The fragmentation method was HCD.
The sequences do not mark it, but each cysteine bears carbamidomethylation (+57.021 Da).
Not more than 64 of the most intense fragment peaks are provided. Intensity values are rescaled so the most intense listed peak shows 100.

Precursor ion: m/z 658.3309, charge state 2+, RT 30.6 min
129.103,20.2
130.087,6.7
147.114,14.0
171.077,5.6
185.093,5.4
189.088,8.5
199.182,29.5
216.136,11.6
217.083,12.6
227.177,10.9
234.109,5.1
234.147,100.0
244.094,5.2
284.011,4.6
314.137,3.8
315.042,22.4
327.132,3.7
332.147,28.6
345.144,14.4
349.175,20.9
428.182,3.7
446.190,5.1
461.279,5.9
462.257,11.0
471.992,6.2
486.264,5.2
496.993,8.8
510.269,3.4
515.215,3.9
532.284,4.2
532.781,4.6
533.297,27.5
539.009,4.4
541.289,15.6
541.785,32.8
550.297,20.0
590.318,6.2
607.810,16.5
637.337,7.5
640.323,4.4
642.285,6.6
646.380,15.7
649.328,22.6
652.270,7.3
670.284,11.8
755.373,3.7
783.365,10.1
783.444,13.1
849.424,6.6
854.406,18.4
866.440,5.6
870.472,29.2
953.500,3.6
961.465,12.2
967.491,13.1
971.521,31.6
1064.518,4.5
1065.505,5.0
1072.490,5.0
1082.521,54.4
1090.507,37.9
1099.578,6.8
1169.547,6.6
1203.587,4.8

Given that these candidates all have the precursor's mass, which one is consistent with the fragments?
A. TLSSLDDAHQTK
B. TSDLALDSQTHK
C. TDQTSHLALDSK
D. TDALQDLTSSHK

Answer: C

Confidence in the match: very strong
Assigned peaks: [(129.103, "y1-H2O"), (130.087, "y1-NH3"), (147.114, "y1"), (189.088, "a2"), (216.136, "y2-H2O"), (217.083, "b2"), (234.147, "y2"), (244.094, "int(DQ)"), (327.132, "b3-H2O"), (332.147, "y3-NH3"), (345.144, "b3"), (349.175, "y3"), (428.182, "b4-H2O"), (446.190, "b4"), (462.257, "y4"), (486.264, "y9++"), (515.215, "b5-H2O"), (533.297, "y5"), (541.289, "y10-H2O++"), (541.785, "y10-NH3++"), (550.297, "y10++"), (607.810, "y11++"), (642.285, "a6"), (646.380, "y6"), (649.328, "prec-H2O++"), (652.270, "b6-H2O"), (670.284, "b6"), (755.373, "a7"), (783.365, "b7"), (783.444, "y7"), (854.406, "b8"), (870.472, "y8"), (953.500, "y9-H2O"), (967.491, "b9"), (971.521, "y9"), (1064.518, "b10-H2O"), (1065.505, "b10-NH3"), (1082.521, "b10"), (1099.578, "y10"), (1169.547, "b11")]